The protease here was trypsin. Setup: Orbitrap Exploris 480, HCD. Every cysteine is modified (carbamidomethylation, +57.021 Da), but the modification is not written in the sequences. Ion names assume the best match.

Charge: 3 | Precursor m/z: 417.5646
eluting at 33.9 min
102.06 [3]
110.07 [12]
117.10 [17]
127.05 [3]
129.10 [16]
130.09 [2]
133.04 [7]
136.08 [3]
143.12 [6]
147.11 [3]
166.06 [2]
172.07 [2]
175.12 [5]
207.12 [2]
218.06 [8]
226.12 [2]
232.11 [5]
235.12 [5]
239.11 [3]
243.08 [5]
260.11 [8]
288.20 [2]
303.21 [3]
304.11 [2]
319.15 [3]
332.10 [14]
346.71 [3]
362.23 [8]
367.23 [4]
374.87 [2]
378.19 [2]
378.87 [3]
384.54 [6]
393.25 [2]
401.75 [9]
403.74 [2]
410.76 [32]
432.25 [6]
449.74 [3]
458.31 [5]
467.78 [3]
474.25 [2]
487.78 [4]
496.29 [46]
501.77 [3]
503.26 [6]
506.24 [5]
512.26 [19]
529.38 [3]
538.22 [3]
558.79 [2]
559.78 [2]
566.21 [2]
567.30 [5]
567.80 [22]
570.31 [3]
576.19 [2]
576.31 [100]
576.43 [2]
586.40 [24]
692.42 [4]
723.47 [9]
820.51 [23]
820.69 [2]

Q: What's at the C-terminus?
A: That is lysine (K).

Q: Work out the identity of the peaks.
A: 110.07 [H immonium]; 129.10 [y1-H2O]; 130.09 [y1-NH3]; 133.04 [C(cam) immonium]; 147.11 [y1]; 172.07 [internal GN]; 207.12 [internal PH-CO]; 218.06 [internal CG]; 232.11 [a2]; 235.12 [internal PH]; 260.11 [b2]; 303.21 [y2]; 332.10 [internal CGN]; 362.23 [y6^2+]; 384.54 [y10^3+]; 410.76 [y7^2+]; 467.78 [y8^2+]; 487.78 [y9-NH3^2+]; 496.29 [y9^2+]; 529.38 [y4]; 567.80 [y10-NH3^2+]; 576.31 [y10^2+]; 586.40 [y5]; 723.47 [y6]; 820.51 [y7]

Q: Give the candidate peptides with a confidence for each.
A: VCGNPHGLIRK (0.99)